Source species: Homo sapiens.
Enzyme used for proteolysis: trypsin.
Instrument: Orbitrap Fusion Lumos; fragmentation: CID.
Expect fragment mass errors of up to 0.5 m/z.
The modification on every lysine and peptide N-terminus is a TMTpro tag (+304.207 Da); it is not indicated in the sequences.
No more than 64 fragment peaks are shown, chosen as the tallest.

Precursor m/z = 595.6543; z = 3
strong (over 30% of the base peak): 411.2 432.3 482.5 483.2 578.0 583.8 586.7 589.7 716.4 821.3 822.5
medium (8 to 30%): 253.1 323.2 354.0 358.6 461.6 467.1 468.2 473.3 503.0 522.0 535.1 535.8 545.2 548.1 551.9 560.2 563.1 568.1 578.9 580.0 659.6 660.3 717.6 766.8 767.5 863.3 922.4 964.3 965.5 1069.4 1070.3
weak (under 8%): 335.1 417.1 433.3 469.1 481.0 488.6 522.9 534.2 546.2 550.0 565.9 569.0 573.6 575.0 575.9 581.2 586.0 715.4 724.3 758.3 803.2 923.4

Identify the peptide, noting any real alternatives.
1. DQPAFTPSGILTPH	0.99

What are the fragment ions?
253.1 -> y2; 354.0 -> y3; 467.1 -> y4; 580.0 -> y5; 724.3 -> y7; 821.3 -> y8; 411.2 -> y8++; 922.4 -> y9; 461.6 -> y9++; 1069.4 -> y10; 535.1 -> y10++; 548.1 -> b2; 323.2 -> b3++; 358.6 -> b4++; 863.3 -> b5; 432.3 -> b5++; 964.3 -> b6; 660.3 -> b10++; 716.4 -> b11++; 766.8 -> b12++; 589.7 -> precursor-H2O+++; 581.2 -> y5 M+1; 822.5 -> y8 M+1; 923.4 -> y9 M+1; 965.5 -> b6 M+1

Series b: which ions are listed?
b2, b3, b4, b5, b6, b10, b11 and b12.

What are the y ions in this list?
y2, y3, y4, y5, y7, y8, y9 and y10.